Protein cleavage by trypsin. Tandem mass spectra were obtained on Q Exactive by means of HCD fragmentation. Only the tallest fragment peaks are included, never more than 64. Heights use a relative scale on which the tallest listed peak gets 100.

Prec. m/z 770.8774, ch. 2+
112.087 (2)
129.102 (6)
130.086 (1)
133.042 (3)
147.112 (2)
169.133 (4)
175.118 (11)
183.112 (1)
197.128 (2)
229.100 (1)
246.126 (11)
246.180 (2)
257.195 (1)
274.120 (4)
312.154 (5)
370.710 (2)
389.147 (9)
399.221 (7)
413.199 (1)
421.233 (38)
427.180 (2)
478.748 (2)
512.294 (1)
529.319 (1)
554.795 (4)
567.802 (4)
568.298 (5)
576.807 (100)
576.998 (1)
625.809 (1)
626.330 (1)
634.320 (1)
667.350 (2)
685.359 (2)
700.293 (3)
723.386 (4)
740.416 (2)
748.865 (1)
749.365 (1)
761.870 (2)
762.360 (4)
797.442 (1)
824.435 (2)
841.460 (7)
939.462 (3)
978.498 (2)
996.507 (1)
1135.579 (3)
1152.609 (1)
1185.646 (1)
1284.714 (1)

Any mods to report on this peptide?
Yes (carbamidomethylation on C1).

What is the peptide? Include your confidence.
C(cam)LDPVDTPNPTRR
Certainty: 99%

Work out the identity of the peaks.
y1 175.118
y4 529.319
y6 740.416
y6^2+ 370.710
y7 841.460
y7^2+ 421.233
y8^2+ 478.748
y10 1152.609
y10^2+ 576.807
y11^2+ 634.320
b2 274.120
b3 389.147
b6 700.293
y4-NH3 512.294
y5-NH3 626.330
y6-NH3 723.386
y7-NH3 824.435
y8-NH3 939.462
y10-NH3 1135.579
y10-H2O^2+ 567.802
y10-NH3^2+ 568.298
y11-NH3^2+ 625.809
a1 133.042
a2 246.126
precursor-H2O^2+ 761.870
precursor-NH3^2+ 762.360
internal PV-CO 169.133
internal PV 197.128
internal DPV 312.154
internal PVDT 413.199
internal DPVD 427.180
immonium R-NH3 112.087

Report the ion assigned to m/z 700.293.
The peak at m/z 700.293 belongs to b6, i.e. the first 6 residues (CLDPVD), charge 1+.

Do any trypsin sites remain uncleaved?
missed=1; after R12.